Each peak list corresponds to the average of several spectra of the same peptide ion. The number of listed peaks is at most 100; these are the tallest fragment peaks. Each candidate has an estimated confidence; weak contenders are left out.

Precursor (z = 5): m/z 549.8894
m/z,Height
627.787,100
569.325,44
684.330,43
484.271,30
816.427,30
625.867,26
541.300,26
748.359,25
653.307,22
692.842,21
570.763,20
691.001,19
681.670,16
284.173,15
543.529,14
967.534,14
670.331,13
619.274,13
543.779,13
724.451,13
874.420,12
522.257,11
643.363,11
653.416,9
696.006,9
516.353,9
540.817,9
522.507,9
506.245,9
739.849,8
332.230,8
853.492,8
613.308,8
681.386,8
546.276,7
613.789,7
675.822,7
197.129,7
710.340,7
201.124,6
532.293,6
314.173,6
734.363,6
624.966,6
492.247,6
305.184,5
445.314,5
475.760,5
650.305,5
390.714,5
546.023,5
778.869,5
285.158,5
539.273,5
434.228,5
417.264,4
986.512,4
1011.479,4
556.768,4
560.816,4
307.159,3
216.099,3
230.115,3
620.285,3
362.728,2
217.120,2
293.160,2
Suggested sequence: VRNNEFNHENLQLGINEAHALGKK
Conf.: 99%
Molecular formula: C118H189N39O37; Theoretical neutral mass: 2744.4107 Da; Source protein: tRNA hydroxylation protein P (trhP, P76403); Location: 38-61; Stretches of unproven order: V1-E5, F6-N7, G22-K24
Assigned peaks: 627.79 -> b10 2+ | 569.33 -> y11 2+ | 684.33 -> b11 2+ | 625.87 -> y12 2+ | 748.36 -> b12 2+ | 570.76 -> b9 2+ | 967.53 -> y9 | 619.27 -> b10-NH3 2+ | 724.45 -> y7 | 874.42 -> b7 | 653.42 -> y6 | 516.35 -> y5 | 540.82 -> y10 2+ | 506.25 -> b8 2+ | 739.85 -> b12-NH3 2+ | 332.23 -> y3 | 853.49 -> y8 | 613.31 -> b5 | 681.39 -> y13-NH3 2+ | 675.82 -> b11-NH3 2+ | 445.31 -> y4 | 475.76 -> y9-NH3 2+ | 285.16 -> internal GIN | 1011.48 -> b8 | 560.82 -> y11-NH3 2+ | 307.16 -> b5 2+ | 362.73 -> y7 2+

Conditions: The origin of the sample is Escherichia coli. The method of fragmentation was HCD.